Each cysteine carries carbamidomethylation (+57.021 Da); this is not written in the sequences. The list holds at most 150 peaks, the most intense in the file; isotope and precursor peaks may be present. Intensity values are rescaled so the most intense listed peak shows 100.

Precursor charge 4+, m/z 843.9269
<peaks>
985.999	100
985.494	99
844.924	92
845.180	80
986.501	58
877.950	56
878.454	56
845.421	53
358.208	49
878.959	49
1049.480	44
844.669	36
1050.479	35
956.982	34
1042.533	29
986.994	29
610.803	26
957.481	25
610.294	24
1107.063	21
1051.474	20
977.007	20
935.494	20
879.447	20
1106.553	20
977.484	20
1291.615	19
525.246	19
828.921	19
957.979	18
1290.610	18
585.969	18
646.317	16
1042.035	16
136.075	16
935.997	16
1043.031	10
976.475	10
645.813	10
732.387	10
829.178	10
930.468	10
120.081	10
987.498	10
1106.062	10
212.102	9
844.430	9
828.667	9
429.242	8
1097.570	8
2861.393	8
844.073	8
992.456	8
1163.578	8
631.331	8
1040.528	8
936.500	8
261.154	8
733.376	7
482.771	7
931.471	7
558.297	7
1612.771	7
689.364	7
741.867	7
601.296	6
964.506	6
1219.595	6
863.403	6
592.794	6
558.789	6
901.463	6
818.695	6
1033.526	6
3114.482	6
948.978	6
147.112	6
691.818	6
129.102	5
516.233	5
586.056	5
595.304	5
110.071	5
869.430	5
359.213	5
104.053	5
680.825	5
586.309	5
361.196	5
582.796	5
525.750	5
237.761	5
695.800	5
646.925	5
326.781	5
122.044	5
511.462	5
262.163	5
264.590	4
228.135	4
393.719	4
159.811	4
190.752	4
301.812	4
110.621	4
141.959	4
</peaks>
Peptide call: RFGQAATMEGIGAIGGTPPAFNRAAPGAEFAPNK
How sure: 99%
PTMs: none; Precursor mass error: -1.4 ppm; Explained intensity: 57%; From protein: Non-POU domain-containing octamer-binding protein (NONO, Q15233); Taxon: Homo sapiens
What each peak is: 104.05 immonium M; 120.08 immonium F; 129.10 y(1)-H2O+; 147.11 y(1)+; 212.10 internal PN; 228.14 internal GIG; 261.15 y(2)+; 358.21 y(3)+; 359.21 y(3)+ 13C; 361.20 b(3)+; 429.24 y(4)+; 516.23 b(10)-H2O++; 525.25 b(10)++; 525.75 b(10)++ 13C; 586.31 internal PAFNR; 601.30 b(12)-H2O++; 610.29 b(12)++; 631.33 b(6)+; 645.81 b(13)++; 732.39 b(7)+; 863.40 b(8)+; 869.43 y(17)-NH3++; 877.95 y(17)++; 878.45 y(17)++ 13C; 878.96 y(17)++ 13C2; 930.47 y(9)+; 931.47 y(9)+ 13C; 956.98 y(19)++; 957.48 y(19)++ 13C; 957.98 y(19)++ 13C2; 976.48 y(20)-H2O++; 985.49 y(20)++; 986.00 y(20)++ 13C; 986.50 y(20)++ 13C2; 986.99 y(20)++ 13C3; 992.46 b(9)+; 1033.53 y(21)-NH3++; 1042.04 y(21)++; 1042.53 y(21)++ 13C; 1043.03 y(21)++ 13C2; 1049.48 b(10)+; 1050.48 b(10)+ 13C; 1051.47 b(10)+ 13C2; 1106.06 y(23)++; 1219.60 b(12)+; 1290.61 b(13)+; 1291.62 b(13)+ 13C

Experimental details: The sample derives from Homo sapiens. The sample: method: Q Exactive, LC-MS/MS. The data were collected using HCD fragmentation.